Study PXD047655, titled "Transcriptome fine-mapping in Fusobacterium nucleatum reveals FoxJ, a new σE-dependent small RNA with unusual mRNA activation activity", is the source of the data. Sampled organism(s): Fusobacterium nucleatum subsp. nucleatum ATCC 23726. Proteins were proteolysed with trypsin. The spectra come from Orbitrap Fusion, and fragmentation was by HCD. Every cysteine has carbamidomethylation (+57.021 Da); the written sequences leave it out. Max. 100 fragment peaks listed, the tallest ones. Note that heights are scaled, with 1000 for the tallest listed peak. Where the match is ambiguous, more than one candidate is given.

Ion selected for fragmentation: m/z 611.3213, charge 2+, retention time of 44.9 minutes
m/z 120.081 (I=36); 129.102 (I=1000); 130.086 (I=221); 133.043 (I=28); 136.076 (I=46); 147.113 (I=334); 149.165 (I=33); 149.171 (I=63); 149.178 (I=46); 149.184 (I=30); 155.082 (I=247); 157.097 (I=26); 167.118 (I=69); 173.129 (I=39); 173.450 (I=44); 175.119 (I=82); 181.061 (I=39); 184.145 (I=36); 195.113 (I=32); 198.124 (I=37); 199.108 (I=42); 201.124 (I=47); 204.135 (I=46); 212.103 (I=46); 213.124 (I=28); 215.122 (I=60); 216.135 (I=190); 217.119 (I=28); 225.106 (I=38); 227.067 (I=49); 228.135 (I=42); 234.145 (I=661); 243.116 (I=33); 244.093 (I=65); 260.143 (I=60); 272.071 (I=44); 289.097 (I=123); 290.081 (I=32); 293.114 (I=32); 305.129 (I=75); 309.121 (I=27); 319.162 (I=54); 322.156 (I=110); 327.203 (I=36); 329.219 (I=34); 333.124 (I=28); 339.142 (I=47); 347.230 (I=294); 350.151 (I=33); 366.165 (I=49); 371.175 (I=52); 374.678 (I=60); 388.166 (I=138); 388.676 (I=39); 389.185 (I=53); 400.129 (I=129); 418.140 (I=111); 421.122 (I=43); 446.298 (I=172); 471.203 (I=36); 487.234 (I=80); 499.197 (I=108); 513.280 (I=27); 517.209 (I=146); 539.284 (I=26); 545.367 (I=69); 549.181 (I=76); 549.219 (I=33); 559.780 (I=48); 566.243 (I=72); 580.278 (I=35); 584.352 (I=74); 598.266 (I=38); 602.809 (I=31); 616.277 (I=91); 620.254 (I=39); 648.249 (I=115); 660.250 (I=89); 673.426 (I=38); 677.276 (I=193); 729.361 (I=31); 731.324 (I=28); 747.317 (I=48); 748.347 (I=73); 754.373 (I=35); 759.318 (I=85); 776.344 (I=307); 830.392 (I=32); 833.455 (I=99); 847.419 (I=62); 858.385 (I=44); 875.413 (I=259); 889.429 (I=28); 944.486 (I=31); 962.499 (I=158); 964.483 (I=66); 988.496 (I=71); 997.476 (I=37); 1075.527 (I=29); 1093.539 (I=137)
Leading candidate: KMECQVVLSK 99%
Mods: only the fixed ones
Elemental formula: C51H92N14O16S2
Error: +1.9 ppm
Protein match: Oxidoreductase, NAD-binding domain protein (wlbA, D5RFG6)
Position in protein: 50-59
Organism: Fusobacterium nucleatum
Order not shown by the fragments: none
Ion assignments:
y1-18: 129.102
y2: 234.145
y1: 147.113
b6: 776.344
y3: 347.230
b7: 875.413
y1-17: 130.086
b5: 677.276
y2-18: 216.135
y4: 446.298
y8: 962.499
internal ECQV: 517.209
internal CQV: 388.166
y9: 1093.539
internal ECQ-18: 400.129
internal CQ: 289.097
internal ECQ: 418.140
y7: 833.455
b5-17: 660.250
b6-17: 759.318
internal CQVV: 487.234
internal MECQ: 549.181
a6: 748.347
b8: 988.496
y5: 545.367
a7: 847.419
b2: 260.143
b3: 389.185
b3-18: 371.175
b5(2+): 339.142
internal LS: 201.124
b7-17: 858.385
internal EC-18: 272.071
internal MEC: 421.122
internal QV: 228.135
b6(2+): 388.676
internal LS-28: 173.129
y6: 673.426
internal QVV: 327.203
y3-18: 329.219
b4: 549.219
b2-17: 243.116
internal EC: 290.081
y8-18: 944.486
precursor-17(2+): 602.809
b9: 1075.527
y2-17: 217.119
C(cam) immonium: 133.043